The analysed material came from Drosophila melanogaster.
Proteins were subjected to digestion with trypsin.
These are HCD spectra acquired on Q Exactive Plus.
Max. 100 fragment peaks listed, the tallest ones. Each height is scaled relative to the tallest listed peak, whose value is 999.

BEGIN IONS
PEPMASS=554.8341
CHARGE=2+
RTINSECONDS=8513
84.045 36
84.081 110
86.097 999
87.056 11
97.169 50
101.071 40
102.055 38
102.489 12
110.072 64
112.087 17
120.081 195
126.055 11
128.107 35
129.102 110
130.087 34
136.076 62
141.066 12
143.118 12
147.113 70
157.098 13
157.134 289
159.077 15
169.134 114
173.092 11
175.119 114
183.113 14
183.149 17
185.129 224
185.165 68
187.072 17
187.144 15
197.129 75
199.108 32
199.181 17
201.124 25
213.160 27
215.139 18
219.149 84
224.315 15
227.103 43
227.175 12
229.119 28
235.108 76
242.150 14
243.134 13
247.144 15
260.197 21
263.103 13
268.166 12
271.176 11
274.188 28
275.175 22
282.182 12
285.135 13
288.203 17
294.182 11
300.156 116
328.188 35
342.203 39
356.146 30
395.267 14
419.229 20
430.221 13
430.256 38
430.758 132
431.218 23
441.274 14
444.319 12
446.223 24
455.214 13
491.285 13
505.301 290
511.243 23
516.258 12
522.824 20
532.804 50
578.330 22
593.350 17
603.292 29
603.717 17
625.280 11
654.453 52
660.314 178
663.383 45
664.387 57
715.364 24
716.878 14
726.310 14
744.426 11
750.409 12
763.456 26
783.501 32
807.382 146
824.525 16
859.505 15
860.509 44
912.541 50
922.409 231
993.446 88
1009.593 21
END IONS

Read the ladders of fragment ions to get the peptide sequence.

The precursor at m/z 554.8341 with charge 2+ has a neutral mass of 1107.654 Da.

Reading from the C-terminal end, the y series starts at water plus a proton (19.018):
y1 147.113: +128.095 = K
y2 260.197: +113.084 = L/I
y4 444.319: +184.122 = a gap, perhaps A + L/I
y6 654.453: +210.134 = a gap, perhaps L/I + P
y7 783.501: +129.048 = E
y8 912.541: +129.040 = E
y9 1009.593: +97.052 = P
End of the y ladder to MH+: 99.07 = V

b ladder (N-terminus first), start = proton (1.007):
b2 197.129: +196.122 = a gap, perhaps P + V
b4 455.214: +258.085 = possibly E + E

That gives VPEE[210.134][184.122]LK; these steps do not settle the rest. Read L as L or I.

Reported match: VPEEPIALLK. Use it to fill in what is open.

Gap 210.134 -> PI (210.137)
Gap 184.122 -> AL (184.121)
Whole peptide: calculated 1107.654 Da, measured 1107.654.

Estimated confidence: very high, 99%
Identified fragments: 86.097 immonium L/I, 505.301 y9 2+, 169.134 a2, 129.102 y1-H2O, 84.081 immonium K-NH3, 197.129 b2, 147.113 y1, 654.453 y6, 912.541 y8, 102.055 immonium E, 84.045 immonium E-H2O, 130.087 y1-NH3, 783.501 y7, 356.146 PEE internal, 260.197 y2, 1009.593 y9, 395.267 PIAL internal, 455.214 b4, 444.319 y4, 282.182 PIA internal